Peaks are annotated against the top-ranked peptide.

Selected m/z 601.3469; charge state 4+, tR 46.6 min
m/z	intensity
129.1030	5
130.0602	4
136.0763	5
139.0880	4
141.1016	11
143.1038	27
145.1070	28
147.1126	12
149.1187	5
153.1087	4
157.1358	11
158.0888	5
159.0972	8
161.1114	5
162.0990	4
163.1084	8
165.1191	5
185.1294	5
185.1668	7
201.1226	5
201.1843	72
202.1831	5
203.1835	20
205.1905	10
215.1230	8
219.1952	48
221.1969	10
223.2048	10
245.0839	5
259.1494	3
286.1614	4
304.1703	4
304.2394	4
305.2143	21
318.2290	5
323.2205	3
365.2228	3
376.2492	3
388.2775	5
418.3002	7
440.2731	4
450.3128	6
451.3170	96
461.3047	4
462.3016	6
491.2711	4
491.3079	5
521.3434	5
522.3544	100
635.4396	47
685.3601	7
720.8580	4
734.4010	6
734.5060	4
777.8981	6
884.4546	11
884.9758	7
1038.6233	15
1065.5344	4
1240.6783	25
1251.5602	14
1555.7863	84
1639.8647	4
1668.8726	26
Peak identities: 522.3544 [y2] | 451.3170 [y1] | 1555.7863 [b8] | 635.4396 [y3] | 1668.8726 [b9] | 1240.6783 [b5] | 305.2143 [cleaved tag] | 1038.6233 [b3] | 685.3601 [b6^2] | 462.3016 [b2^2] | 185.1294 [int(LA)] | 318.2290 [y3^2] | 734.5060 [y4]
Proposed peptide: (itraq8)-WK(itraq8)DSDEADLVLAK(itraq8) - very strong, 99%
Modified residues: an iTRAQ 8-plex tag on the N-terminus, an iTRAQ 8-plex tag on K2 and an iTRAQ 8-plex tag on K13; Chemical formula: C87[13C]21H176N25[15N]3O32; Calculated mass: 2401.3621 Da; Precursor mass error: -1.5 ppm; Protein: Chromobox protein homolog 3 (CBX3, Q13185)

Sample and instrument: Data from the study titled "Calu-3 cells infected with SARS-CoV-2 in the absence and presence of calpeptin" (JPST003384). Organism: Homo sapiens. Sample conditions: strain: Calu-3; material: cells. Cleavage enzyme: trypsin. Instrument = TripleTOF 5600.